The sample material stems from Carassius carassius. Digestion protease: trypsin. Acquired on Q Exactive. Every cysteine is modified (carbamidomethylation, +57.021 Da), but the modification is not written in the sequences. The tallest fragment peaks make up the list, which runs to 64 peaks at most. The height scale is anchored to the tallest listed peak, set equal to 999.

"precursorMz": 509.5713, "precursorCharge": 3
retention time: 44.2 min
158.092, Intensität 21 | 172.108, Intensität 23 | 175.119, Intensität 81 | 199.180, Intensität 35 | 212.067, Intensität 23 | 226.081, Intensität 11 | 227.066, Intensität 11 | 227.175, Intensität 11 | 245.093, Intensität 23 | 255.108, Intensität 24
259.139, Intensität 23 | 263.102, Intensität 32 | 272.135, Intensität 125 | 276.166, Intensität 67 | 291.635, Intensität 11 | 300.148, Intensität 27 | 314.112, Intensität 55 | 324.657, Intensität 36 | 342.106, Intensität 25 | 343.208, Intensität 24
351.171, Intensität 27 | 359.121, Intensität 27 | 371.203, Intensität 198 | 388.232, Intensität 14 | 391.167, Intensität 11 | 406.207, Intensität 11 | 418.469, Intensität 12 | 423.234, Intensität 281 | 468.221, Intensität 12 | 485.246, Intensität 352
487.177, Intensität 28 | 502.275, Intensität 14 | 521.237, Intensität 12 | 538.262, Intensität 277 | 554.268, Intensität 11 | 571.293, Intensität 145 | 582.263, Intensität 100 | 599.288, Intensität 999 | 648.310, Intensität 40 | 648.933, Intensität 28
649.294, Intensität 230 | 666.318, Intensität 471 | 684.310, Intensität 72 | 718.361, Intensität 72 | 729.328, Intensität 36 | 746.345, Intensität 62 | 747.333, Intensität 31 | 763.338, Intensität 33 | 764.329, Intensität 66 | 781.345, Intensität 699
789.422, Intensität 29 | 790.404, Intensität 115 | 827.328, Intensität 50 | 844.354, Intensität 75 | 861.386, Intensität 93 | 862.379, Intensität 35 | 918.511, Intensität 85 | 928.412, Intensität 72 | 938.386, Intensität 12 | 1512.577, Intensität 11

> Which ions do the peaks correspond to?
175.119 y1 +R, 276.166 y2 +T, 423.234 y3 +F, 538.262 y4 +D, 666.318 y5 +Q, 781.345 y6 +D, 928.412 y7 +F, 272.135 b2 +RD, 371.203 b3 +V, 485.246 b4 +N, 599.288 b5 +N, 300.148 b5++, 861.386 b7 +FD, 158.092 y1-NH3, 259.139 y2-NH3, 406.207 y3-NH3, 521.237 y4-NH3, 648.310 y5-H2O, 649.294 y5-NH3, 324.657 y5-H2O++, 763.338 y6-H2O, 255.108 b2-NH3, 468.221 b4-NH3, 582.263 b5-NH3, 291.635 b5-NH3++, 729.328 b6-NH3, 844.354 b7-NH3, 343.208 a3, 571.293 a5, 263.102 internal FD, 359.121 internal DQD

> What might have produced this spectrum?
{"RDVNNFDQDFTR": "99%"}

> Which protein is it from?
Protein kinase C (LOC113111553, A0A6P6QFU1, Carassius auratus), residues 699 to 710; the same sequence is also encoded elsewhere (other genes: 3).